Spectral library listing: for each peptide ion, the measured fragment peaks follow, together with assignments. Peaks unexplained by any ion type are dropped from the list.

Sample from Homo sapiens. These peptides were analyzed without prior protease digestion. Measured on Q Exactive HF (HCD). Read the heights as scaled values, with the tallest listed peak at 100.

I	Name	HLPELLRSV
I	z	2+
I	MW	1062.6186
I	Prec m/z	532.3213
"m/z (Th)","Abundance","ion"
"84.045","4","E-H2O immonium"
"86.097","25","L/I immonium"
"102.056","5","E immonium"
"110.072","40","H immonium"
"118.087","3","y1"
"187.109","2","y2-H2O"
"199.109","2","int PE-CO"
"215.140","2","int EL-CO"
"223.156","100","a2"
"227.104","3","int PE"
"243.135","2","int EL"
"251.151","79","b2"
"340.188","4","int LPE"
"407.247","5","y7²⁺"
"587.390","7","y5"
"609.375","4","int PELLR"
"716.434","2","y6"
"796.462","3","y7-NH3"
"813.486","100","y7"
"926.571","5","y8"
Estimated probability: 99%

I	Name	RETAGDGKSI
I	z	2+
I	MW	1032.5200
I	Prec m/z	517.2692
"m/z (Th)","Abundance","ion"
"74.061","6","T immonium"
"84.045","4","E-H2O immonium"
"84.082","100","K-NH3 immonium"
"86.097","7","L/I immonium"
"101.108","3","K immonium"
"132.103","6","y1"
"201.124","5","y2-H2O"
"219.135","14","y2"
"399.200","11","b8-H2O²⁺"
"404.251","3","y4"
"442.716","14","b9-H2O²⁺"
"451.721","22","b9²⁺"
"458.236","4","b4"
"508.264","3","precursor-H2O²⁺"
"515.259","3","b5"
"630.286","21","b6"
"687.308","20","b7"
"815.402","10","b8"
Estimated probability: 99%

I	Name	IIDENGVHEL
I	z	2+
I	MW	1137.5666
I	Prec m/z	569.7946
"m/z (Th)","Abundance","ion"
"84.045","2","E-H2O immonium"
"86.097","100","L/I immonium"
"102.056","2","E immonium"
"110.072","13","H immonium"
"132.103","3","y1"
"199.181","56","a2"
"201.124","2","int ID-CO"
"217.083","2","int DE-CO"
"227.176","10","b2"
"229.120","3","int ID"
"237.136","1","int VH"
"239.115","1","int HE-CO"
"243.135","3","y2-H2O"
"245.077","2","int DE"
"249.099","1","int HE-H2O"
"267.110","8","int HE"
"271.141","1","int NGV"
"342.201","3","b3"
"380.194","1","y3-H2O"
"398.205","23","y3"
"416.143","3","int DENG"
"497.274","1","y4"
"554.296","3","y5"
"668.339","4","y6"
"779.373","1","y7-H2O"
"797.381","2","y7"
"894.397","3","y8-H2O"
"912.409","20","y8"
"1025.493","4","y9"
Estimated probability: 99%